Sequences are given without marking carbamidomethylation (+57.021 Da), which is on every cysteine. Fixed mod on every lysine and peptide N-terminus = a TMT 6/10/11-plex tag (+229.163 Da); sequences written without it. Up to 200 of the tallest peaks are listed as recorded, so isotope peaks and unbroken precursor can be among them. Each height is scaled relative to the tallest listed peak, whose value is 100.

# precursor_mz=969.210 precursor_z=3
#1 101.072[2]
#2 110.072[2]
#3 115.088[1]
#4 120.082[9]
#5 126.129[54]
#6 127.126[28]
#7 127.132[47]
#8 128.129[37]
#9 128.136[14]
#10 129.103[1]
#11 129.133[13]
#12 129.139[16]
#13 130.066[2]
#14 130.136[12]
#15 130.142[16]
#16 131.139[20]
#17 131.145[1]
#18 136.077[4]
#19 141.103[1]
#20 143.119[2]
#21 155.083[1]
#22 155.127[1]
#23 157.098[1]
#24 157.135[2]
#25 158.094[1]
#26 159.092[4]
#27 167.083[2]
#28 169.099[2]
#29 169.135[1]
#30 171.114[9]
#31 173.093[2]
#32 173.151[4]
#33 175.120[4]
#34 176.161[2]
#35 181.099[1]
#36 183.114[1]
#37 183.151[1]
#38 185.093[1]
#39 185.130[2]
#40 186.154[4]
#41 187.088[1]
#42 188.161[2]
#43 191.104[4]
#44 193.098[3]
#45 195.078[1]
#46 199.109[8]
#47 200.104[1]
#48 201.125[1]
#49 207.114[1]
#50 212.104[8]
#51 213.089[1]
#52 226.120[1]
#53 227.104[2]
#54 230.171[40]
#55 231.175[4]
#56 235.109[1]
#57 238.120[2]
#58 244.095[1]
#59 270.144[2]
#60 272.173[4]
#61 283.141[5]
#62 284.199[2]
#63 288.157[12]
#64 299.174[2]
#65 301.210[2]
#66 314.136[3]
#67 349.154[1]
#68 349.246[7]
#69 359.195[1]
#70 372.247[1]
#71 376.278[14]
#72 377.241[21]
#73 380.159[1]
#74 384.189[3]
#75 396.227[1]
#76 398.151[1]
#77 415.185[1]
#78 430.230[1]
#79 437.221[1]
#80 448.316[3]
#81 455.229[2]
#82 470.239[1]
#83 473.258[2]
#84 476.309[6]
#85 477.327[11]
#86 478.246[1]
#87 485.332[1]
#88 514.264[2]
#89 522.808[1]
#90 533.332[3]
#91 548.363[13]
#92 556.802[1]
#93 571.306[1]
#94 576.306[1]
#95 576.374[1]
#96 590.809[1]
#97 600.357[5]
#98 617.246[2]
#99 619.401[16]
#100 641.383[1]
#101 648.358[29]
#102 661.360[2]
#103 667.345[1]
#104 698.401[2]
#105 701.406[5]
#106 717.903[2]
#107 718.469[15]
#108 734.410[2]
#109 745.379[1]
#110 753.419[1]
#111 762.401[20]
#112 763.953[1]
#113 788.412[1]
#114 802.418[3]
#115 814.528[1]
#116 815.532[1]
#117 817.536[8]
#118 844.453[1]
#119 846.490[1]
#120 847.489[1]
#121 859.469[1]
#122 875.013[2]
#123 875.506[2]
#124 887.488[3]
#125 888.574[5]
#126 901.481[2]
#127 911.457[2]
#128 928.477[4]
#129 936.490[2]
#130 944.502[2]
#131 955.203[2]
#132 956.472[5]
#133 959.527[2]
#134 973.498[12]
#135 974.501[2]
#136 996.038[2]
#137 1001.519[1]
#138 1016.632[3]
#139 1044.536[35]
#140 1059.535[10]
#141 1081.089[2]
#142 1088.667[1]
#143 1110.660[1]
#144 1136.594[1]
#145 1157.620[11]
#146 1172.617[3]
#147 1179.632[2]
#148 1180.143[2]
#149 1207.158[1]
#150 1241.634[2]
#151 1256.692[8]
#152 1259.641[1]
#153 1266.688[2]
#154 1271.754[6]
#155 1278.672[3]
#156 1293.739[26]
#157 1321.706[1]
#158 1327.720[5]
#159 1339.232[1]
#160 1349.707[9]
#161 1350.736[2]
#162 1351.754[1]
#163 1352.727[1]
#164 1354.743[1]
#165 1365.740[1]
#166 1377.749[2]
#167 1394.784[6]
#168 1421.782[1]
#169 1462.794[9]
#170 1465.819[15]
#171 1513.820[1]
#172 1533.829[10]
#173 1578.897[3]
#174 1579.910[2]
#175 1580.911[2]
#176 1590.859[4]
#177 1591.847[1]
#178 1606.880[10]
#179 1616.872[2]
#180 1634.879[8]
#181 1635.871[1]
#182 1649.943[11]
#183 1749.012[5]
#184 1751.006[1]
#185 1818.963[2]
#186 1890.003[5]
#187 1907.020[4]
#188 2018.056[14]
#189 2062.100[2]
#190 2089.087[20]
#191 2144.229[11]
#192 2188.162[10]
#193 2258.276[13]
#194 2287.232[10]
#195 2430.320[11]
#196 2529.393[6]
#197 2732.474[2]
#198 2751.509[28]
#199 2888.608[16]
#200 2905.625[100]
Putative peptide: no reliable match
Measured neutral mass: 2904.608 Da

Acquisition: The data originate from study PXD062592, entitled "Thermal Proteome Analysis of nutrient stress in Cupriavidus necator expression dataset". Taxon: Cupriavidus necator H16. Protease used: trypsin. Data were collected on Q Exactive. The software merged each recognised isotope cluster into one peak at charge 1.